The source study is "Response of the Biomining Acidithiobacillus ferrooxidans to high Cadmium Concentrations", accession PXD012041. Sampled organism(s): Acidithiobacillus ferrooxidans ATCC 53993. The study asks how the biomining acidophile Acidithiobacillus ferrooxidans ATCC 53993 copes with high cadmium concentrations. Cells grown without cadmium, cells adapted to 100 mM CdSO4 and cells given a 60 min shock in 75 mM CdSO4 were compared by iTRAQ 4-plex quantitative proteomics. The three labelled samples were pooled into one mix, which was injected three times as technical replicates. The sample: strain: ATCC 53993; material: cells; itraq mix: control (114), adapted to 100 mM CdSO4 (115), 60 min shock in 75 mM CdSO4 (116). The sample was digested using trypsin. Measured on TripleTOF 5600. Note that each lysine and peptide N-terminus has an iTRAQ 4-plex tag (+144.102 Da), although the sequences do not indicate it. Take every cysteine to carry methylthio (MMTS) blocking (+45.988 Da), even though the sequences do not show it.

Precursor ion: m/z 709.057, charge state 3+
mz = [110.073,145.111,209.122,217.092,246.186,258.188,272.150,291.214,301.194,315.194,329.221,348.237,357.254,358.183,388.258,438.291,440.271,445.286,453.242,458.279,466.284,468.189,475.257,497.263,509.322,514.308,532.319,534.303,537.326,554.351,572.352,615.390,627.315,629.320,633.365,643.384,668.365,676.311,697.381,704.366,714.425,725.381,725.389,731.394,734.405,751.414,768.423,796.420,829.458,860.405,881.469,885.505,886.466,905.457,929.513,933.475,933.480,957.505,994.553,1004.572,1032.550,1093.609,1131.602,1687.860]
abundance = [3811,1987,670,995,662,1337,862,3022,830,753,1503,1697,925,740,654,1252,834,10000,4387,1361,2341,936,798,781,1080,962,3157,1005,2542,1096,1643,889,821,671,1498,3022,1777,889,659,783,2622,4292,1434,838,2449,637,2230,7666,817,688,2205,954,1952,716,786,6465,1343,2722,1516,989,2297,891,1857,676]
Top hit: LAHAMGAHVVLFTTSPGK
Reliability: secure, 99%
Modifications: only the fixed ones
Calculated monoisotopic mass: 2124.1758 Da
Cleavages seen: 16 of 17
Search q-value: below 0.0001
Precursor neutral mass: 2124.149 Da
Interpreted peaks:
110.07: immonium H
258.19: b1
291.21: y1
348.24: y2
438.29: a3
445.29: y3
466.28: b3
514.31: y4-H2O
532.32: y4
537.33: b4
633.37: y5
668.37: b5
725.39: b6
734.41: y6
768.42: a7
796.42: b7
881.47: y7
933.48: b8
994.55: y8
1032.55: b9
1131.60: b10